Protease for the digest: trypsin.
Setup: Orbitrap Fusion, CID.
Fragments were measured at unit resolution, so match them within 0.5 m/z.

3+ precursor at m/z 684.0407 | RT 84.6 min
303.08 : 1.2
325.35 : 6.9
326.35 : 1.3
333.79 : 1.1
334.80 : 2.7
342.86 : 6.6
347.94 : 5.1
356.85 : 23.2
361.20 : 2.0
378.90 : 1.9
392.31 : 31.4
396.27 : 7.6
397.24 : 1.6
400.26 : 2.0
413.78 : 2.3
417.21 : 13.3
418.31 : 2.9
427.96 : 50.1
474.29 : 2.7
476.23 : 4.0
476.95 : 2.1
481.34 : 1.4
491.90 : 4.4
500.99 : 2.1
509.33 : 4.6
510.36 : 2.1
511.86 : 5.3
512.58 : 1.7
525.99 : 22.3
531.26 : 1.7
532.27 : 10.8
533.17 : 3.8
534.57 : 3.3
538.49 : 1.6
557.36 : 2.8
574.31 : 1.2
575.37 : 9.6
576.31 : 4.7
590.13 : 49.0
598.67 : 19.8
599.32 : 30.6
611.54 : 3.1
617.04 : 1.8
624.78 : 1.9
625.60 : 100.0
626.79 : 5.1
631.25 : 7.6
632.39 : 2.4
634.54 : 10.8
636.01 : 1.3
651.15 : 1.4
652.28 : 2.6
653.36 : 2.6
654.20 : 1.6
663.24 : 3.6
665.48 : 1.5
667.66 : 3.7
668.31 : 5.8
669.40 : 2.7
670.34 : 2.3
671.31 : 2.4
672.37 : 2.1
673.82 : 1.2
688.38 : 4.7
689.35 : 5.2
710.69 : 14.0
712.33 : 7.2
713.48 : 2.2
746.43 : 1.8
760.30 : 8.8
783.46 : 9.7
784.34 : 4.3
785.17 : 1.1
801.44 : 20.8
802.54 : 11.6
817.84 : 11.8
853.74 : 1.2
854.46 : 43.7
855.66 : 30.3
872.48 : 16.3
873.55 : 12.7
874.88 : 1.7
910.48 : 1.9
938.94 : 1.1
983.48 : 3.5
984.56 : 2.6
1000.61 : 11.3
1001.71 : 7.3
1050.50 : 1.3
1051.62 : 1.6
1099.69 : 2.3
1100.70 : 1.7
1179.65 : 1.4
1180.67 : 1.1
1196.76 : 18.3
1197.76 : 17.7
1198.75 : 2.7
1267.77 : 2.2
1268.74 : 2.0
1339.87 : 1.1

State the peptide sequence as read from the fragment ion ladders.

The precursor, m/z 684.0407 with charge state 3+, has neutral mass 2049.100 Da.

y ions: C-terminus first, starting mass water plus a proton (19.018):
y? 417.21: +398.19 = a gap (residues unknown)
y? 532.27: +115.06 = D
y? 631.25: +98.98 = V
y? 688.38: +57.13 = G
y? 801.44: +113.06 = L/I
y? 872.48: +71.04 = A
y? 1000.61: +128.13 = Q
y? 1099.69: +99.08 = V
y? 1196.76: +97.07 = P
y? 1267.77: +71.01 = A
Step from the final y ion to the whole peptide (MH+): 782.34 = a gap (residues unknown)

Starting from a proton (1.007), the b series reads from the N-terminus:
b2 474.29: +473.28 = perhaps D + E, or F + P, or L/I + M, or M(+15.99) + P, after taking off the terminal +229.16 (order unknown)
b3 575.37: +101.08 = T
b4 712.33: +136.96 = H
b5 783.46: +71.13 = A
b6 854.46: +71.00 = A

Combined: <gap 473.28>THAAPVQALGVD<gap 398.19>. These steps give only the mass of each gap. L stands for leucine or isoleucine, which have the same mass.

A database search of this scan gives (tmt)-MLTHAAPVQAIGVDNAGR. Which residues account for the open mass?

473.28 = (tmt)-ML (calculated 473.287)
398.19 = NAGR (calculated 398.203)
The whole peptide comes to 2049.099 Da, against 2049.100 measured.

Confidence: 99%
Fragment ions:
- b4(2+), 356.85
- b5(2+), 392.31
- y4, 417.21
- y4 iso1, 418.31
- b6(2+), 427.96
- b2, 474.29
- y10(2+), 500.99
- b8(2+), 525.99
- y5, 532.27
- y5 iso1, 533.17
- b3-H2O, 557.36
- b3, 575.37
- b3 iso1, 576.31
- b9(2+), 590.13
- y12(2+), 599.32
- b10(2+), 625.60
- y6, 631.25
- y6 iso1, 632.39
- y13(2+), 634.54
- y7-NH3, 671.31
- y7, 688.38
- b12(2+), 710.69
- b4, 712.33
- b4 iso1, 713.48
- b13(2+), 760.30
- b5, 783.46
- b5 iso1, 784.34
- y8, 801.44
- y8 iso1, 802.54
- b14(2+), 817.84
- b6, 854.46
- y9, 872.48
- y10-NH3, 983.48
- y10-NH3 iso1, 984.56
- y10, 1000.61
- y10 iso1, 1001.71
- y11, 1099.69
- y11 iso1, 1100.70
- y12, 1196.76
- y13, 1267.77
- y13 iso1, 1268.74